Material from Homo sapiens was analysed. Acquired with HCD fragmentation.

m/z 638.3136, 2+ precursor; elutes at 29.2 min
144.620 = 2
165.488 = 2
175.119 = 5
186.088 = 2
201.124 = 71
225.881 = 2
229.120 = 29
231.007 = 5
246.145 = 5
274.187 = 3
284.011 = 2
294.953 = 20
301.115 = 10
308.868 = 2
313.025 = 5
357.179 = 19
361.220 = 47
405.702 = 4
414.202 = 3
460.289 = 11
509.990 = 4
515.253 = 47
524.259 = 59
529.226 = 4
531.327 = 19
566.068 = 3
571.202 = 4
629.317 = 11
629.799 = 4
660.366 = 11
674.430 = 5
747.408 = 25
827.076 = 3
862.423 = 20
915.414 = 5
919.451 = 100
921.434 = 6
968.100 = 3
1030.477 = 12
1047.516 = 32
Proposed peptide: DIQGDSEAVSVR
Est. probability: 0.99
Competing matches: -
Elemental formula: C51H86N16O22 | Calculated monoisotopic mass: 1274.6103 Da | Precursor error: +1.9 ppm | Share of listed intensity explained: 88% | Order taken from the database: D1-I2
Peak identities: 175.119 y1 | 186.088 int(QG) | 201.124 a2 | 229.120 b2 | 274.187 y2 | 301.115 int(QGD) | 357.179 b3 | 361.220 y3 | 414.202 b4 | 460.289 y4 | 515.253 y10-H2O 2+ | 524.259 y10 2+ | 529.226 b5 | 531.327 y5 | 629.317 precursor-H2O 2+ | 629.799 precursor-NH3 2+ | 660.366 y6 | 747.408 y7 | 862.423 y8 | 915.414 b9 | 919.451 y9 | 1030.477 y10-NH3 | 1047.516 y10